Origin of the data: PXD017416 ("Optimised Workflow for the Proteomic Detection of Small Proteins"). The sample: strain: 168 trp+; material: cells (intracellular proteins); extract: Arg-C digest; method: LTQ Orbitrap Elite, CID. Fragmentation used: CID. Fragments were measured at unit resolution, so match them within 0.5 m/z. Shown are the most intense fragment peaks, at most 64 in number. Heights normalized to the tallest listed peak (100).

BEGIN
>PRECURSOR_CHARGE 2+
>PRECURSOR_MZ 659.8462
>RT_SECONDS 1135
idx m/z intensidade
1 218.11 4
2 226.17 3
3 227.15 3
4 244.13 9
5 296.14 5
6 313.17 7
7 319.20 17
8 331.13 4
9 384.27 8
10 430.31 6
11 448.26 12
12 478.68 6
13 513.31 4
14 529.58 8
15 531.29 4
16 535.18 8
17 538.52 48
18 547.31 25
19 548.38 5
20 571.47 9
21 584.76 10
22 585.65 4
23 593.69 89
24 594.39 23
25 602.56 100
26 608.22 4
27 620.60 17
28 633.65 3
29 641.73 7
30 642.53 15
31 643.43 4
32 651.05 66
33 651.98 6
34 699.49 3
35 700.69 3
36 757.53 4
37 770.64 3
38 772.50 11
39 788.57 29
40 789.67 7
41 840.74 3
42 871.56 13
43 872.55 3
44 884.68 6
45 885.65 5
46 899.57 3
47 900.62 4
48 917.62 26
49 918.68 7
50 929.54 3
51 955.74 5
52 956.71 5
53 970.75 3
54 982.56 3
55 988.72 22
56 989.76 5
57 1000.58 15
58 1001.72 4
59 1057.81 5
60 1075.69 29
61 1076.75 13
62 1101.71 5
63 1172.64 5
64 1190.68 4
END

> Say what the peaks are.
218.11 y2 +AK, 319.20 y3 +T, 448.26 y4 +E, 547.31 y5 +V, 788.57 y7 +KI, 917.62 y8 +E, 988.72 y9 +A, 1075.69 y10 +S, 538.52 y10++, 602.56 y11++ +Q, 244.13 b2 +DQ, 331.13 b3 +S, 531.29 b5 +AE, 772.50 b7 +KI, 871.56 b8 +V, 1000.58 b9 +E, 1101.71 b10 +T, 1172.64 b11 +A, 430.31 y4-H2O, 770.64 y7-H2O, 899.57 y8-H2O, 900.62 y8-NH3, 593.69 y11-H2O++, 226.17 b2-H2O, 313.17 b3-H2O, 384.27 b4-H2O, 513.31 b5-H2O, 982.56 b9-H2O, 651.05 parent-H2O++, 548.38 y5 iso1, 789.67 y7 iso1, 872.55 b8 iso1, 918.68 y8 iso1, 989.76 y9 iso1, 1001.72 b9 iso1, 1076.75 y10 iso1

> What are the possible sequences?
DQSAEKIVETAK
Match confidence: almost certain, 99%
Other possibilities: none found

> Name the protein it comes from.
Small ribosomal subunit protein uS10 (rpsJ, P21471), residues 19 to 30.

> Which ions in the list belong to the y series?
y2, y3, y4, y5, y7, y8, y9, y10 and y11.

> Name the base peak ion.
At m/z 602.56: y11++, corresponding to the last 11 residues (QSAEKIVETAK), charge 2+.